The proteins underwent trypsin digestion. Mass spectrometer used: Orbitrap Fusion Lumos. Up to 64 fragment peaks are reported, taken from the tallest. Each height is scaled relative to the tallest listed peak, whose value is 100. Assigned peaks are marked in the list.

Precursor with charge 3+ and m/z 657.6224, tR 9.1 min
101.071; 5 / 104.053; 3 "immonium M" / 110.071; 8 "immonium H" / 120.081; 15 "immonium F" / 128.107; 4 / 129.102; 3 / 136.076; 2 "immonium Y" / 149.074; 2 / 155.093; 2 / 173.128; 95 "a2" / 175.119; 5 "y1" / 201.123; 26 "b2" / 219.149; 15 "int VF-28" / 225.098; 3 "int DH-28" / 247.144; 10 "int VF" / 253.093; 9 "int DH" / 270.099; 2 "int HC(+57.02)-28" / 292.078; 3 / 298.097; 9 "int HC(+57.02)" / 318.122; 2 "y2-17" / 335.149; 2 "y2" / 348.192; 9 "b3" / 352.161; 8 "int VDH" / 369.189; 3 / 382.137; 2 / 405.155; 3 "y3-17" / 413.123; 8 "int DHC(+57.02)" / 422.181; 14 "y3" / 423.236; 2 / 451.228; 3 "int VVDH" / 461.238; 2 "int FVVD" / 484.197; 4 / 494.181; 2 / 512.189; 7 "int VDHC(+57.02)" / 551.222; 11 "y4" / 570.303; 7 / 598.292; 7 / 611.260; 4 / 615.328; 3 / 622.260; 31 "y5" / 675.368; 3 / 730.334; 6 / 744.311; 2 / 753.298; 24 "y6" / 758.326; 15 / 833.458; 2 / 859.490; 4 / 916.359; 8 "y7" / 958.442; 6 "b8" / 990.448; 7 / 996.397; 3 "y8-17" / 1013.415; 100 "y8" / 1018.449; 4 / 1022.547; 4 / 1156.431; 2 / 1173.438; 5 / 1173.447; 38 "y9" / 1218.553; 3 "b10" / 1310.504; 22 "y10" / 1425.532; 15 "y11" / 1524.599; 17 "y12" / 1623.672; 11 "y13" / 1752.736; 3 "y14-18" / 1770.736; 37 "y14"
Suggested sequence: TVFVVDHC(+57.02)PYMAESC(+57.02)R [0.99]
Modified residues: carbamidomethylation on C8 and carbamidomethylation on C15
Precursor mass error: -1.6 ppm
Share of listed intensity explained: 85%
Cleavages seen: 14 of 15
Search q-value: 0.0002